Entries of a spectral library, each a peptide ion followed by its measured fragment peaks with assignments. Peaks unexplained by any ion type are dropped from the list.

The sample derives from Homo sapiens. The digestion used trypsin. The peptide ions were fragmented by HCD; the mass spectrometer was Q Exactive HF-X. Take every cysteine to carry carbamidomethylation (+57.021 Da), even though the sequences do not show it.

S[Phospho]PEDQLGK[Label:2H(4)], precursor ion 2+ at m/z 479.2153
395.717/999 = y7^2
430.225/937 = precursor-H3PO4^2
564.334/623 = y5
208.160/562 = y2
296.125/446 = b3-H3PO4
693.369/427 = y6
790.428/337 = y7
Confidence in the match: near certain

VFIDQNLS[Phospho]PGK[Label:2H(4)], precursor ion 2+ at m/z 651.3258
219.149/999 = a2
247.144/626 = b2
957.530/555 = y9-H3PO4
844.446/519 = y8-H3PO4
942.423/322 = y8
1055.507/281 = y9
305.212/269 = y3
233.165/170 = internal FI-CO
374.234/117 = y4-H3PO4
472.209/113 = y4
810.374/111 = y7-NH3
487.319/110 = y5-H3PO4
601.361/90 = y6-H3PO4
1104.601/88 = y10-H3PO4
729.419/81 = y7-H3PO4
699.336/68 = y6
809.391/59 = y7-H2O
261.160/51 = internal FI
552.798/47 = y10-H3PO4^2
244.093/47 = internal DQ
229.119/44 = internal ID
208.159/44 = y2
585.296/42 = y5
1202.582/41 = y10
376.185/41 = internal FID
479.266/38 = y9-H3PO4^2
471.218/34 = internal IDQN
454.197/31 = y4-H2O
287.203/31 = y3-H2O
201.124/27 = internal ID-CO
358.134/25 = internal DQN
360.228/24 = b3
475.254/21 = b4
Confidence in the match: near certain